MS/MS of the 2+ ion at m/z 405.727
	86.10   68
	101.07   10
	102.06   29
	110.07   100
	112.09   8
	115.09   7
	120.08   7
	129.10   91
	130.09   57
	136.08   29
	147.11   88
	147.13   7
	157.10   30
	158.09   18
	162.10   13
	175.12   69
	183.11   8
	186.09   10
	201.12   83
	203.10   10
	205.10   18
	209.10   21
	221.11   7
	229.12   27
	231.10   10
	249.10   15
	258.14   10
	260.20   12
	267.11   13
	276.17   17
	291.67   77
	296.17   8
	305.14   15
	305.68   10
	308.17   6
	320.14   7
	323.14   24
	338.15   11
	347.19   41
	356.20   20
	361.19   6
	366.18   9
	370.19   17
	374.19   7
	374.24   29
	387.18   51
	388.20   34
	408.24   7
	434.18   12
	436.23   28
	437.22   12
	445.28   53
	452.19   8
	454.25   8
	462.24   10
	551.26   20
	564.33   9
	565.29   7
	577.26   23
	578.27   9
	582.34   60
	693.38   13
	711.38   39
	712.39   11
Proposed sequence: VEHANLK (0.99)
Modifications: none | Formula: C35H59N11O11 | Share of listed intensity explained: 67% | Measured neutral mass: 809.439 Da | Residues the ladder does not order: none
Fragment ions: y1 at 147.11, y2 at 260.20, y3 at 374.24, y4 at 445.28, y5 at 582.34, y5^2 at 291.67, y6 at 711.38, y6^2 at 356.20, b2 at 229.12, b3 at 366.18, b5 at 551.26, y1-18 at 129.10, y1-17 at 130.09, y6-18 at 693.38, y6-18^2 at 347.19, a2 at 201.12, internal-AN-28 at 158.09, internal-AN at 186.09, internal-HA at 209.10, internal-EH-18 at 249.10, internal-EH at 267.11, internal-EHA-18 at 320.14, internal-HAN at 323.14, internal-EHA at 338.15, internal-HANL at 436.23, internal-EHAN at 452.19, L/I immonium at 86.10, E immonium at 102.06, H immonium at 110.07

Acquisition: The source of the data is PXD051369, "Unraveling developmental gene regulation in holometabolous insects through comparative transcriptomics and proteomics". Taxon: Bombyx mori. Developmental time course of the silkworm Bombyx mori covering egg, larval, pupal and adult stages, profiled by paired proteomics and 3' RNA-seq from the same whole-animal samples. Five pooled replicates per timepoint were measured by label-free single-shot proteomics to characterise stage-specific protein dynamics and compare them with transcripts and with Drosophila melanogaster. Experimental condition: material: whole animal; time: egg, freshly laid (white); stage: egg. Proteolysis was carried out with trypsin. Recorded with HCD fragmentation (instrument: Orbitrap Exploris 480).